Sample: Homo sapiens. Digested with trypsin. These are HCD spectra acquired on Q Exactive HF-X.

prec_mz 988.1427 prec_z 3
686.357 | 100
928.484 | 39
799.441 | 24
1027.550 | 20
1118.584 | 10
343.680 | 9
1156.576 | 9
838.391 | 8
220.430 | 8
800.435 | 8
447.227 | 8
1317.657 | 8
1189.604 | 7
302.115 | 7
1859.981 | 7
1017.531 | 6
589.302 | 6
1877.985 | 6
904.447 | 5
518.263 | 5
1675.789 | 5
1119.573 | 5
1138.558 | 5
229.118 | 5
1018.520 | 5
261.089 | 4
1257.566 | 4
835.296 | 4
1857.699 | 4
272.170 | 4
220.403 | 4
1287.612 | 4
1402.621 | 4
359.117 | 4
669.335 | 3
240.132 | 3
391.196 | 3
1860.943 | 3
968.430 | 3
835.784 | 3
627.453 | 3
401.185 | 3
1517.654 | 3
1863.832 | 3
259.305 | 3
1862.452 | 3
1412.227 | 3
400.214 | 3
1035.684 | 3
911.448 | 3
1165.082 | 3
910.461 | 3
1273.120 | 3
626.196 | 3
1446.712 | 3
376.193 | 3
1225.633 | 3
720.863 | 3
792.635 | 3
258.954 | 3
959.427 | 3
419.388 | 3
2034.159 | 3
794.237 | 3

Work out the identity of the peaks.
y3 at 376.19, y4 at 447.23, y5 at 518.26, y6 at 589.30, y7 at 686.36, y7^2 at 343.68, y8 at 799.44, y8^2 at 400.21, y9 at 928.48, y10 at 1027.55, y11 at 1156.58, y12 at 1287.61, b8 at 904.45, b9 at 1017.53, b10 at 1118.58, b11 at 1189.60, b12 at 1317.66, b13 at 1446.71, b15 at 1675.79, b15^2 at 838.39, b17^2 at 968.43, y7-17 at 669.34, y9-18 at 910.46, y9-17 at 911.45, y11-18 at 1138.56, b3-18 at 302.12, b4-18 at 401.19, b17-18^2 at 959.43, int(EV) at 229.12, int(PAA) at 240.13, int(ME) at 261.09, int(END) at 359.12

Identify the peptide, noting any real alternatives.
MSTVSELRITAQENDMEVELPAAANSR
ID confidence: confident
Competing matches: none

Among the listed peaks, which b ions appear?
b8, b9, b10, b11, b12, b13, b15 and b17.

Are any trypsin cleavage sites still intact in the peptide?
1, located after R8.

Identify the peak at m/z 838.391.
The annotation at m/z 838.391 is b15^2, which stands for the first 15 residues (MSTVSELRITAQEND), charge 2+.

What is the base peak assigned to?
The peak at m/z 686.357 belongs to y7, i.e. the last 7 residues (PAAANSR), charge 1+.